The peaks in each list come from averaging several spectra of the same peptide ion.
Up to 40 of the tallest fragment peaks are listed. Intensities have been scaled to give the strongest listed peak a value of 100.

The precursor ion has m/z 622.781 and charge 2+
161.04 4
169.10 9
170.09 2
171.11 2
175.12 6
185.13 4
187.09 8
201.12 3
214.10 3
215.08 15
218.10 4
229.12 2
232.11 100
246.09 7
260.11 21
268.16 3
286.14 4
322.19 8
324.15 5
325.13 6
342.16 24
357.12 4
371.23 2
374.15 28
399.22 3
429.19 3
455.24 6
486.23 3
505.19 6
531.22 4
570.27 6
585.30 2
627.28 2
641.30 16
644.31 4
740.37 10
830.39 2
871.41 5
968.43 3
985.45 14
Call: C(cam)VNMVADLWH 99%
Modified residues: carbamidomethylation on C1
Intensity explained: 76%
Bond coverage: 7 of 9
Annotated peaks: internal-VA 171.11; internal-DL-CO 201.12; internal-NM-CO 218.10; internal-DL 229.12; a2 232.11; internal-NM 246.09; b2 260.11; internal-VAD 286.14; y2-H2O 324.15; y2 342.16; b3-NH3 357.12; b3 374.15; internal-VADL 399.22; y3 455.24; internal-ADLW 486.23; b4 505.19; y4 570.27; y5 641.30; y6 740.37; y7 871.41; y8-NH3 968.43; y8 985.45

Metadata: The origin of the sample is Escherichia coli. Ion dissociation was performed by HCD.